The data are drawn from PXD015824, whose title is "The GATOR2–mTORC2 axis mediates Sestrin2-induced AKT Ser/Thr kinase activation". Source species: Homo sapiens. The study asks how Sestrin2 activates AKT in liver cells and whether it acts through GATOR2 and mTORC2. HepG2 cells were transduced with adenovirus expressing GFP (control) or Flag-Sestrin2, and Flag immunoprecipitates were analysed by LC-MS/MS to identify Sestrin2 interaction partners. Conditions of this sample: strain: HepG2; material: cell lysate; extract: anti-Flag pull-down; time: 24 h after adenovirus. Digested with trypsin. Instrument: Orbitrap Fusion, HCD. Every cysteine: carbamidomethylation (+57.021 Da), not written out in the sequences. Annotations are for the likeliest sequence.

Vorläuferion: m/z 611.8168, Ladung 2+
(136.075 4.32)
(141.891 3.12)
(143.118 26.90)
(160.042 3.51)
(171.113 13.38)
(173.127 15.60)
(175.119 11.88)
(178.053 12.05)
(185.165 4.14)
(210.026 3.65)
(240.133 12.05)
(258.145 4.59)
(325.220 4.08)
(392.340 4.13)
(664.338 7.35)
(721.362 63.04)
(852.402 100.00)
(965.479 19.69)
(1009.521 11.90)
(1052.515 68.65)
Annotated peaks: y7 at 852.40, y9 at 1052.52, y6 at 721.36, a2 at 143.12, y8 at 965.48, b2 at 171.11, b3-18 at 240.13, y1 at 175.12, y5 at 664.34, b3 at 258.15
Suggested sequence: AVSIMGNEVFR (confidence 99%)
Molecular formula: C53H87N15O16S | Calculated monoisotopic mass: 1221.6176 Da | Intensity explained: 83% | Cleavages seen: 6 of 10 | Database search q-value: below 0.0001 | From protein: Intermembrane lipid transfer protein VPS13C (VPS13C, Q709C8) | Protein positions: 1146-1156 | Organism: Homo sapiens | Observed mass: 1221.619 Da